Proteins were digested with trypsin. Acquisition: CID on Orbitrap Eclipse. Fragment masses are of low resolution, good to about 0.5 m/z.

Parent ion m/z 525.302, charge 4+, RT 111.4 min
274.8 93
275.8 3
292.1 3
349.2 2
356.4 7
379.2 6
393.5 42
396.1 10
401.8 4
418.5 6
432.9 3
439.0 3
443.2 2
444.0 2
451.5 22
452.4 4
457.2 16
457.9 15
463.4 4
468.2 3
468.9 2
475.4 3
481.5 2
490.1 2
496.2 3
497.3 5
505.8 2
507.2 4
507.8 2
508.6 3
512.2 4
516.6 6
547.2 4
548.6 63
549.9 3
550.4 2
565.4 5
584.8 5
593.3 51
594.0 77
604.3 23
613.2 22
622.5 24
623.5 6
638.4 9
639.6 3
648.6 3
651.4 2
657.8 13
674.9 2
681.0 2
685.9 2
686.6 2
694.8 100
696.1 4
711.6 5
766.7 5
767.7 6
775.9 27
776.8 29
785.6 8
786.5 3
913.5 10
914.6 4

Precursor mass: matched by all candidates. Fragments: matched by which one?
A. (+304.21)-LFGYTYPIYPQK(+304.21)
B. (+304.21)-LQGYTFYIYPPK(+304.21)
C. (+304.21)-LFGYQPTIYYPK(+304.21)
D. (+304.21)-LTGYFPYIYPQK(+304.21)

(C)
Compare the matched b and y ions: 7 for A, 6 for B, 13 for C and 2 for D.

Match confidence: 0.99
Fragment annotation: 274.8 y(2) 2+ | 393.5 b(4) 2+ | 418.5 b(1) | 451.5 y(1) | 452.4 y(1) 13C | 548.6 y(2) | 593.3 y(7) 2+ | 604.3 b(8)-H2O 2+ | 613.2 b(8) 2+ | 622.5 b(3) | 623.5 b(3) 13C | 657.8 y(8) 2+ | 694.8 b(9) 2+ | 711.6 y(3) | 775.9 b(10) 2+ | 785.6 b(4) | 786.5 b(4) 13C | 913.5 b(5) | 914.6 b(5) 13C